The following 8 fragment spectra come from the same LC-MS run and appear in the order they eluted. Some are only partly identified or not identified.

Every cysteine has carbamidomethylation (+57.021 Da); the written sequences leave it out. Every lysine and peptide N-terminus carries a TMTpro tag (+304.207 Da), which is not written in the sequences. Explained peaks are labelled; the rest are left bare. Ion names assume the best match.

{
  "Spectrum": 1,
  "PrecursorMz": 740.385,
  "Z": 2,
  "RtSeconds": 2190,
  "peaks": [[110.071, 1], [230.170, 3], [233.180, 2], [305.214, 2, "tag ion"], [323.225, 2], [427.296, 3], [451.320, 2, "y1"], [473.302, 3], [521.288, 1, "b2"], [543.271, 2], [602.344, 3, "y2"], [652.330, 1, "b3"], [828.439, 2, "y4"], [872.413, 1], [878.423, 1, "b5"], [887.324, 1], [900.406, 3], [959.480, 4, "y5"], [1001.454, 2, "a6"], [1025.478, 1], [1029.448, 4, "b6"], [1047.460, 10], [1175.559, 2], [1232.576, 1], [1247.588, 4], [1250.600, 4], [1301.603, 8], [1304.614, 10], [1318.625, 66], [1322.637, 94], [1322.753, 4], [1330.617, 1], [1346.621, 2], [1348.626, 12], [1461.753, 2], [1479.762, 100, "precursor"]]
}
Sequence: SEMPEEK with a sodium ion in place of a proton (+21.982 Da); the site is not settled [40%]

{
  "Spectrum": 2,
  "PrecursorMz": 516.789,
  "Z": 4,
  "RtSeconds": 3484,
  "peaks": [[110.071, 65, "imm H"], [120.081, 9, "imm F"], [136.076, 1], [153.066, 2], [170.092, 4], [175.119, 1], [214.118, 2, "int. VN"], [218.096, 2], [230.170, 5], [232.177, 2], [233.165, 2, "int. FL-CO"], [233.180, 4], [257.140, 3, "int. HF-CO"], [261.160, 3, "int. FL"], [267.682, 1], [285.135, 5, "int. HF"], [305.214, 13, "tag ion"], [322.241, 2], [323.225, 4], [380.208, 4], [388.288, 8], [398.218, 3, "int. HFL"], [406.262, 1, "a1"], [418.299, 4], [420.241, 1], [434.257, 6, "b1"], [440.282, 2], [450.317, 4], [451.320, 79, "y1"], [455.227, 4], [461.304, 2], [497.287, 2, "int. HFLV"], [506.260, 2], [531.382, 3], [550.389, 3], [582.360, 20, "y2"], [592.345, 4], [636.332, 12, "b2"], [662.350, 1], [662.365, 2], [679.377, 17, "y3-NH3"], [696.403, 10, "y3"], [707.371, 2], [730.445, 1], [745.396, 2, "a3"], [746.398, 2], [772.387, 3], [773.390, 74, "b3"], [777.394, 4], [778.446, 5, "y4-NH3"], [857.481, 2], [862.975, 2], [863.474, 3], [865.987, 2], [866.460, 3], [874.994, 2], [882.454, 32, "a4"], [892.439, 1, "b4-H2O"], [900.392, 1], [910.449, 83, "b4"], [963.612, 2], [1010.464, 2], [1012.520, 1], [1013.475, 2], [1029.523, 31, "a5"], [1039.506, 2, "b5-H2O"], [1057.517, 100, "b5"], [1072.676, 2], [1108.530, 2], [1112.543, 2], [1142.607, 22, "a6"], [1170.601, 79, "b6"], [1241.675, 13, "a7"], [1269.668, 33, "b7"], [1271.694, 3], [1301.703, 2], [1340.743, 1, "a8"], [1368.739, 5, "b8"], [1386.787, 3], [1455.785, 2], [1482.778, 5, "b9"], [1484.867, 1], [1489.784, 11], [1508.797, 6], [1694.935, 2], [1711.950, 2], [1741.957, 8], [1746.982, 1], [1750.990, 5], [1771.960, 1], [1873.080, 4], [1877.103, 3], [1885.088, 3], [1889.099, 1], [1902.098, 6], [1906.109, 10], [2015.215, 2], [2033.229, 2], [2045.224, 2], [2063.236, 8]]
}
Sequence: EW(ox)HHFLVVNMK [75%]

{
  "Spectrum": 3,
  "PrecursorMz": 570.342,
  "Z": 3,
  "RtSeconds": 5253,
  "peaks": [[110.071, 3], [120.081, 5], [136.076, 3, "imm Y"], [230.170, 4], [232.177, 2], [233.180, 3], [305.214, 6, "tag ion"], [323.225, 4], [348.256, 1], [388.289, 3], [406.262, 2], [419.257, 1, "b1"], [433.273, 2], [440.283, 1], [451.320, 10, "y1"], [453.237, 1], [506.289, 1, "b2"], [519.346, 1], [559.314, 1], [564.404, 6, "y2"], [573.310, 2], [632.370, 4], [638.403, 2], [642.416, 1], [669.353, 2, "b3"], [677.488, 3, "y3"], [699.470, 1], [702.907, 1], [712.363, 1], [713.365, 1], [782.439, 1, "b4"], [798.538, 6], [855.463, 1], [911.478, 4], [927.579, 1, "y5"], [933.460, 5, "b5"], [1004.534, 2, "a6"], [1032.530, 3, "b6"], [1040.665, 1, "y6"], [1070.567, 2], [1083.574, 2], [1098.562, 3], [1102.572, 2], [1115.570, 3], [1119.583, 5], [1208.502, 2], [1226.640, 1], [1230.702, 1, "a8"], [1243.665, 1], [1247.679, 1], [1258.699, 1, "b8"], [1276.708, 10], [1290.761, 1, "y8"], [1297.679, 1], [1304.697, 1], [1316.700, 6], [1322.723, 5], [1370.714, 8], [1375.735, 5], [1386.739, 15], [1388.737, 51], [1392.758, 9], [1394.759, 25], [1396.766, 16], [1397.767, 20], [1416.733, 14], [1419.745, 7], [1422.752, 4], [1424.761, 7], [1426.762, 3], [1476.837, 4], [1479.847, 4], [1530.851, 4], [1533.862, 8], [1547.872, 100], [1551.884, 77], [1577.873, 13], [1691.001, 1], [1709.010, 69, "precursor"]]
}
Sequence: NSYLEVLLK, carrying a sodium ion in place of a proton (+21.982 Da) at an undetermined site [40%]

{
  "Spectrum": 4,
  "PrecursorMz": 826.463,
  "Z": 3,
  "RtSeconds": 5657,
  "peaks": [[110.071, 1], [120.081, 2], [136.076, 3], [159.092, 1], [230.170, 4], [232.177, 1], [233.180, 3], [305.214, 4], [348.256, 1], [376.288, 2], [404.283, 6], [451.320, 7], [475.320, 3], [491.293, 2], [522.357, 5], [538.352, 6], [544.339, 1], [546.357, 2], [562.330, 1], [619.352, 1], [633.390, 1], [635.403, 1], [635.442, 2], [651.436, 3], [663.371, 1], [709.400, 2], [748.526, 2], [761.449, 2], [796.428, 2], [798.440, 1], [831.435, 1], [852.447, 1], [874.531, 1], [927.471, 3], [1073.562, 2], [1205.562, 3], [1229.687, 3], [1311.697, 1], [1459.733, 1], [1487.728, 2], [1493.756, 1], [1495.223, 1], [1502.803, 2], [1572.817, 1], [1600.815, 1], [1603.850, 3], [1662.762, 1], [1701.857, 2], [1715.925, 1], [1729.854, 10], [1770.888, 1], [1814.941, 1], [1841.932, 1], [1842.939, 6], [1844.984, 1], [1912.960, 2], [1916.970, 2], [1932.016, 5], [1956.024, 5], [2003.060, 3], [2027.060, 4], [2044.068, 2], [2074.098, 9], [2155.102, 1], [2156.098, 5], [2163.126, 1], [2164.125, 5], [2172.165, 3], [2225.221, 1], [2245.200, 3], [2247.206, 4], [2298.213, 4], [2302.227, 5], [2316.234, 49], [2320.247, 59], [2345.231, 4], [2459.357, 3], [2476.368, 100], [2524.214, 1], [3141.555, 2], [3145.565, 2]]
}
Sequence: no reliable match

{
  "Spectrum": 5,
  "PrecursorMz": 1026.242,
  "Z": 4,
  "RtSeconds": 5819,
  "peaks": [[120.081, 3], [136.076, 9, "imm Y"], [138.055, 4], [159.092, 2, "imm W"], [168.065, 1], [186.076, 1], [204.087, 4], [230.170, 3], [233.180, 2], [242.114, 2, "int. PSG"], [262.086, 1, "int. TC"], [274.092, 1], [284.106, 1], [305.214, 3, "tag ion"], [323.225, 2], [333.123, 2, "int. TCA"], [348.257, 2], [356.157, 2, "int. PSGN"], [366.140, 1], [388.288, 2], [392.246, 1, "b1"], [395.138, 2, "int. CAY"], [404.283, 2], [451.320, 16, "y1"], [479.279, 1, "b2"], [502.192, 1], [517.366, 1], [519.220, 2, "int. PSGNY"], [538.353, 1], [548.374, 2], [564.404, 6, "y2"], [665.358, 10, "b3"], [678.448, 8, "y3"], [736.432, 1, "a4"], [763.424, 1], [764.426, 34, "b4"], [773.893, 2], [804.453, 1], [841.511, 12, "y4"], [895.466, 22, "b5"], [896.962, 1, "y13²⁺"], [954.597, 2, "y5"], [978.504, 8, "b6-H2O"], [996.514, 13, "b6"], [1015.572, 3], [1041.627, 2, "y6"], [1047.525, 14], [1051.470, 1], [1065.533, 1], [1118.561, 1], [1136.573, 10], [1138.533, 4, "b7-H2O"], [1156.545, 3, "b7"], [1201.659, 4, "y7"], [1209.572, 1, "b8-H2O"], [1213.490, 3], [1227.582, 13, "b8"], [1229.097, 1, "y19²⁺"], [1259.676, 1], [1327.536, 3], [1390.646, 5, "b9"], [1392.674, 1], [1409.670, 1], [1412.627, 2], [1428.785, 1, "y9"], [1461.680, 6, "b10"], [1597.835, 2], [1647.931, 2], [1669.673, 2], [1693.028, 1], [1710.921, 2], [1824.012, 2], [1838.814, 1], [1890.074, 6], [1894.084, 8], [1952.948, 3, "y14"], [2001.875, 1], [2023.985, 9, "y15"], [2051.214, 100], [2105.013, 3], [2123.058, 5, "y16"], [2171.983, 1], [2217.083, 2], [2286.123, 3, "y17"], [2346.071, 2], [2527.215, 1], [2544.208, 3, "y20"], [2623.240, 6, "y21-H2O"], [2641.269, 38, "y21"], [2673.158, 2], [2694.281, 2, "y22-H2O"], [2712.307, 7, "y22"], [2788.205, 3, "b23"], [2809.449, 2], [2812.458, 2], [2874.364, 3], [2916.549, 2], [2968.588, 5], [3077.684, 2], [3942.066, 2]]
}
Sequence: SSWVMTCAYAPSGNYVACGGLDNICSIYNLK with a sodium ion in place of a proton (+21.982 Da) (unlocalised) [90%]

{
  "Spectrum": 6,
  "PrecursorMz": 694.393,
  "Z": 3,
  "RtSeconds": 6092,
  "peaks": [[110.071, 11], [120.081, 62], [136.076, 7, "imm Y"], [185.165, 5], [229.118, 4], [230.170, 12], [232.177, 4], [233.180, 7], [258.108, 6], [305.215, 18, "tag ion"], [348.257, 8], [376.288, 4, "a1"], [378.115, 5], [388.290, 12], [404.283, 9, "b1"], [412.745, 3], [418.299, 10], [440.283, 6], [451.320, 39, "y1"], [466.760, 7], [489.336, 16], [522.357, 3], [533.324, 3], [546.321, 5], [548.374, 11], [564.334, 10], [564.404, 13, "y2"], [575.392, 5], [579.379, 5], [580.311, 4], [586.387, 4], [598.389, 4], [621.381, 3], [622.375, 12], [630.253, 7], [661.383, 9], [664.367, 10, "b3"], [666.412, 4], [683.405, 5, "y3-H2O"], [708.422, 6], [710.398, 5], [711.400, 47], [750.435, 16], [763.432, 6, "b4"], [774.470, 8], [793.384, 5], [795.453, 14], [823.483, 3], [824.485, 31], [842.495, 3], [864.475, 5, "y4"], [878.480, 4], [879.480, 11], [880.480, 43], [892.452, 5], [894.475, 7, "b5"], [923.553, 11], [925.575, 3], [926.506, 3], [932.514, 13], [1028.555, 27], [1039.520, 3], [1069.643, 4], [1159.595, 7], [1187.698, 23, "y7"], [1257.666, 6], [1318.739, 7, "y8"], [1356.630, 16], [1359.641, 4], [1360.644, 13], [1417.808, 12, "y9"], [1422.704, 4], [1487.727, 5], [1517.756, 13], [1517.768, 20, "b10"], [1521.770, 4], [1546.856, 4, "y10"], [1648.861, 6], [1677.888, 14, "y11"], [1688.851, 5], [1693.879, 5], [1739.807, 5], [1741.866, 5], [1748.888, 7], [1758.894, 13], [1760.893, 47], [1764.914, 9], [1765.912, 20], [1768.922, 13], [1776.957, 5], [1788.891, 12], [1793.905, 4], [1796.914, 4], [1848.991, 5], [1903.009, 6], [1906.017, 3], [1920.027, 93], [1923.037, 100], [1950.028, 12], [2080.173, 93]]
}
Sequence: VMEVMPLIYDLK plus a sodium ion in place of a proton (+21.982 Da), site not determined [40%]

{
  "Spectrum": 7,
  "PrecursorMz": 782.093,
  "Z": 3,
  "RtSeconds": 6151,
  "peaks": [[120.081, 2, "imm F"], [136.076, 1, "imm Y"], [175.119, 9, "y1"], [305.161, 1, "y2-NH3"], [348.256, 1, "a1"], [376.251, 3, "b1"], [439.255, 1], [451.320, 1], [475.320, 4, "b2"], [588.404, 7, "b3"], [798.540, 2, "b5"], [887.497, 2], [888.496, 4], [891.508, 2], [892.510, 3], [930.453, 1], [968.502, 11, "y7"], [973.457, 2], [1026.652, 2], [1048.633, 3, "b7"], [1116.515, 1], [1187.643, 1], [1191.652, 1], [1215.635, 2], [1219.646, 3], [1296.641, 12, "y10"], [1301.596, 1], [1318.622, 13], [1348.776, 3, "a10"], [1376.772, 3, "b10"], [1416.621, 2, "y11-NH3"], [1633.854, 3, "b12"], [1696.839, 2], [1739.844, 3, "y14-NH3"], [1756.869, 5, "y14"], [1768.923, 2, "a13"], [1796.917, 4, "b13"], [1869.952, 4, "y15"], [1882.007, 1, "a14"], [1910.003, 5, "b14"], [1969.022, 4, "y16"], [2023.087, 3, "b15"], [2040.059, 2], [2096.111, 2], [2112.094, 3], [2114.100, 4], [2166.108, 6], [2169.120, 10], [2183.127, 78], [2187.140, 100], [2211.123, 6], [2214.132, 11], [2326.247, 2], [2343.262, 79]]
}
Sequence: AVLPLLDAQEPCYLLFR, carrying a sodium ion in place of a proton (+21.982 Da) at an undetermined site [90%]
Source protein: Twinfilin actin-binding protein 2 (Twf2, B0BMY7) | Organism: Rattus norvegicus

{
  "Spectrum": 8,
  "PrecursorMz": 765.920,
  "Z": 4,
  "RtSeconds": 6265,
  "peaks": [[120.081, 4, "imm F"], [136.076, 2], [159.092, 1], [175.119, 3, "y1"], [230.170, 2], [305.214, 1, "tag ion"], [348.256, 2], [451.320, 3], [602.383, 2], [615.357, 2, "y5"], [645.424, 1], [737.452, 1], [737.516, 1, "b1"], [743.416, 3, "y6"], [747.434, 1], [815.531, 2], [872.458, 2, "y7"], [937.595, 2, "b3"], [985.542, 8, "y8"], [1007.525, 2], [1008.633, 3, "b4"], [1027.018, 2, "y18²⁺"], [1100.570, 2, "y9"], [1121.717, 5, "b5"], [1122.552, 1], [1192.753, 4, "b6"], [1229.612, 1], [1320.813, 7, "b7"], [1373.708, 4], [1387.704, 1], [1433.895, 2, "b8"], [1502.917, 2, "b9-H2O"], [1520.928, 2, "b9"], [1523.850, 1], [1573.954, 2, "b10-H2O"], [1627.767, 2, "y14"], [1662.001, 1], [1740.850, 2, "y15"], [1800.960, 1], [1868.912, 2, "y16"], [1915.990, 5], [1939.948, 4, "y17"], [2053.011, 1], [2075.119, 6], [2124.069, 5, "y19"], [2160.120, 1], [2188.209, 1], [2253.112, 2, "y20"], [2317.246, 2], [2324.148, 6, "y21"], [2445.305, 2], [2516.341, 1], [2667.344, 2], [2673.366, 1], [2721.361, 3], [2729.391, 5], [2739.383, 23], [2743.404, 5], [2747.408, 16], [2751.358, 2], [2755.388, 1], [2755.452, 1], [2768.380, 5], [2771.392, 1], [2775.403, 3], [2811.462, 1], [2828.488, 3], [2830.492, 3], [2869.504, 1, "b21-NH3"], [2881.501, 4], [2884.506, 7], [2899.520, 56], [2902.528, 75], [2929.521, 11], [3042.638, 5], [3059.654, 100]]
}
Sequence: KAEALAQISAAFEDLEQALQQR + a sodium ion in place of a proton (+21.982 Da) (site open) [90%]
Source protein: Tripartite motif-containing protein 3 (Trim3, O70277) | Organism: Rattus norvegicus

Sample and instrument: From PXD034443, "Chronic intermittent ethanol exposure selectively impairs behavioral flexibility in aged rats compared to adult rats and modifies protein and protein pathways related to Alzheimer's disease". The sample is from Rattus norvegicus. Experimental condition: material: hippocampus; time: aged (70 weeks old at start); tmt mix: ethanol gavage and water gavage rats; fraction: 14. The sample was digested using trypsin. What were the spectra measured on? Q Exactive HF.